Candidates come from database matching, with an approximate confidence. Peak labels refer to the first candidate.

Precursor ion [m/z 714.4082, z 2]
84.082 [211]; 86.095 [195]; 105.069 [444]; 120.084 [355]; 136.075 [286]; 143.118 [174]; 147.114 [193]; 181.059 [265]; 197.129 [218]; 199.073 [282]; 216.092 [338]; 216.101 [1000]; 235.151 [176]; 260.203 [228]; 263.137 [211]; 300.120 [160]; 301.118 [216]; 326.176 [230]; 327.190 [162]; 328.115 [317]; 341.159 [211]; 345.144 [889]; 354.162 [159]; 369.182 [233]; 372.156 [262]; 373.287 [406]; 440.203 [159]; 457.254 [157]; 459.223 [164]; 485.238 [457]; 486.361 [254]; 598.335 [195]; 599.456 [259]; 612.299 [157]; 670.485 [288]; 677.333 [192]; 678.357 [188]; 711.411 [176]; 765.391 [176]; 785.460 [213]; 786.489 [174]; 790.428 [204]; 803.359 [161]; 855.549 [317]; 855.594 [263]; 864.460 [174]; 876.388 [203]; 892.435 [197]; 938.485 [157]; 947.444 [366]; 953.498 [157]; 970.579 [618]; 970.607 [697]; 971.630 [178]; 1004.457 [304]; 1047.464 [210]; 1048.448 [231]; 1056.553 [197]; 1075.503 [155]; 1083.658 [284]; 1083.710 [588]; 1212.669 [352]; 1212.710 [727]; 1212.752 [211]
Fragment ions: 147.11 [y_1 +K] | 373.29 [y_3 +LL] | 486.36 [y_4 +L] | 599.46 [y_5 +L] | 670.49 [y_6 +A] | 970.58 [y_9 +DGQ] | 1083.66 [y_10 +I] | 1212.71 [y_11 +E] | 216.10 [b_2 +SQ] | 345.14 [b_3 +E] | 199.07 [b_2-NH3] | 328.12 [b_3-NH3] | 84.08 [imm. K-NH3] | 86.10 [imm. L/I]
Putative IDs:
* SQEIDGQALLLLK [0.99]
Modified residues: none
Elemental formula: C63H110N16O21
Calculated mass: 1426.8031 Da
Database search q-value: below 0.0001
Source protein: Polyhomeotic-like protein 1 (PHC1, P78364)
Organism: Homo sapiens

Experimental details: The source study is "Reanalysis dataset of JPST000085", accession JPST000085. This sample is of Homo sapiens origin. Experimental condition: strain: 585A1 induced pluripotent stem cell line; material: cells. Digestion enzyme: trypsin. Measurements were performed with TripleTOF 5600 as the instrument.